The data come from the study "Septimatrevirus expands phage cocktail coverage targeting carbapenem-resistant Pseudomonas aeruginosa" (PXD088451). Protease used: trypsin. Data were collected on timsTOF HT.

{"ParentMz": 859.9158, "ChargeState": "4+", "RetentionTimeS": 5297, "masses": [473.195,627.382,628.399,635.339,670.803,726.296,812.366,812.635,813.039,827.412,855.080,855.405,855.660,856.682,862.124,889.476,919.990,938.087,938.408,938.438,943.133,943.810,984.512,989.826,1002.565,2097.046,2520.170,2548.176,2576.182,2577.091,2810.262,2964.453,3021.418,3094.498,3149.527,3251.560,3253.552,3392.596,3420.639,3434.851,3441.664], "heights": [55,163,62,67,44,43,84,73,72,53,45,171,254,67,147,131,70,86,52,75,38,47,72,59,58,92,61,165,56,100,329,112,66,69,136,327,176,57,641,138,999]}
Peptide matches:
1. NATGEHETISYHEELESIQEHIFDPLLER (confidence 90%)
Theoretical neutral mass: 3435.6219 Da | Precursor mass error: +3.5 ppm | Matched intensity: 40% | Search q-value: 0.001 | Cleavage: one end was not made by the enzyme | Order not shown by the fragments: N1-A2, T3-E5, E7-H12, L15-H21, F23-D24, P25-R29
Peak annotations: 473.195 is b5+, 627.382 is y5+, 670.803 is b12++, 812.366 is b21+++, 855.405 is prec-H2O++++, 855.660 is prec-NH3++++, 889.476 is y7+, 919.990 is y15++, 943.133 is y23+++, 984.512 is y16++, 1002.565 is y8+, 2097.046 is y17+, 2520.170 is a22+, 2548.176 is b22+, 2810.262 is b24+, 2964.453 is y24+, 3251.560 is y27+